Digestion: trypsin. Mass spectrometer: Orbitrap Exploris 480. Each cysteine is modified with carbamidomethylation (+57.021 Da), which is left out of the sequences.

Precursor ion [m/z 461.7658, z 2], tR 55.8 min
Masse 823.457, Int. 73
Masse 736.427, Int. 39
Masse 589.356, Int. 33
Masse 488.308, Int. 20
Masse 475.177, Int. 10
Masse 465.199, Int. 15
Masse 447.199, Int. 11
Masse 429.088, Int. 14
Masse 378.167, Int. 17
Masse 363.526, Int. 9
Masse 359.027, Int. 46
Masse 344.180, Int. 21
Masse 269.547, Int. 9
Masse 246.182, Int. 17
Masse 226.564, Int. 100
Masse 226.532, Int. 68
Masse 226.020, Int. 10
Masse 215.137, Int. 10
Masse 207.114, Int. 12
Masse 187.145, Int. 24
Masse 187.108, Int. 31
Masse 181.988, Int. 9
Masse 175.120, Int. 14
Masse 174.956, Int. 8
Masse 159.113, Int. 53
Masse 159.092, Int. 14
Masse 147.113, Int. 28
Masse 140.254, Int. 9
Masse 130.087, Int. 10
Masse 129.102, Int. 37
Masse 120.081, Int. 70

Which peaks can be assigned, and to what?
- 147.113: y1
- 246.182: y2
- 488.308: y4
- 589.356: y5
- 736.427: y6
- 823.457: y7
- 187.108: b2
- 129.102: y1-18
- 130.087: y1-17
- 159.113: a2
- 344.180: int. TEL
- 378.167: int. FTE
- 465.199: int. SFTE
- 120.081: F immonium

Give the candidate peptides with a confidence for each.
- VSFTELVK: 99%

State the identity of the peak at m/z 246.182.
Ion y2 is the peak at m/z 246.182: the last 2 residues (VK), charge 1+.

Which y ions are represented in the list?
y1, y2, y4, y5, y6 and y7.

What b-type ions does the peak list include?
b2.

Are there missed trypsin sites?
It has none.